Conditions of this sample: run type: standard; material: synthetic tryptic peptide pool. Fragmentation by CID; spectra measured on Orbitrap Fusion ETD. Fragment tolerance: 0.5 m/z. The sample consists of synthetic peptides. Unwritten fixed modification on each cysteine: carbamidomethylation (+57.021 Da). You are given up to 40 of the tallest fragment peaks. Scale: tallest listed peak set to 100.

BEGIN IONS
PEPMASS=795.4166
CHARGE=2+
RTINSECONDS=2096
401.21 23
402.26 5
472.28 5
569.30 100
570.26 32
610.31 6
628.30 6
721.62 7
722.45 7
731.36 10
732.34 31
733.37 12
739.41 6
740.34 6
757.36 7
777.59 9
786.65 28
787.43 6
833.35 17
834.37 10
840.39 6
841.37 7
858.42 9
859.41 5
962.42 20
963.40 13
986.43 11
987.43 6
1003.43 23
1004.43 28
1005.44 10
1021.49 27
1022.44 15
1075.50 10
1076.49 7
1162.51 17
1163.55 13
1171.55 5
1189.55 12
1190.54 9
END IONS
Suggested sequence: LSNLSLETYPAPRE
P(correct): 0.99
PTMs: none
Calculated monoisotopic mass: 1588.8097 Da
Error: +5.6 ppm
Intensity explained: 91%
Bond coverage: 8 of 13
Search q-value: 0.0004
Neutral mass: 1588.819 Da
Specificity: one end was not made by the enzyme
Peak assignments:
| m/z | ion |
|---|---|
| 401.21 | y3 +PRE |
| 472.28 | y4 +A |
| 569.30 | y5 +P |
| 732.34 | y6 +Y |
| 833.35 | y7 +T |
| 962.42 | y8 +E |
| 1075.50 | y9 +L |
| 1162.51 | y10 +S |
| 628.30 | b6 |
| 757.36 | b7 +E |
| 858.42 | b8 +T |
| 1021.49 | b9 +Y |
| 1189.55 | b11 +PA |
| 610.31 | b6-H2O |
| 739.41 | b7-H2O |
| 740.34 | b7-NH3 |
| 840.39 | b8-H2O |
| 841.37 | b8-NH3 |
| 1003.43 | b9-H2O |
| 1004.43 | b9-NH3 |
| 1171.55 | b11-H2O |
| 786.65 | p-H2O 2+ |
| 402.26 | y3 isotope |
| 570.26 | y5 isotope |
| 733.37 | y6 isotope |
| 834.37 | y7 isotope |
| 859.41 | b8 isotope |
| 963.40 | y8 isotope |
| 1005.44 | b9-NH3 isotope |
| 1022.44 | b9 isotope |
| 1076.49 | y9 isotope |
| 1163.55 | y10 isotope |
| 1190.54 | b11 isotope |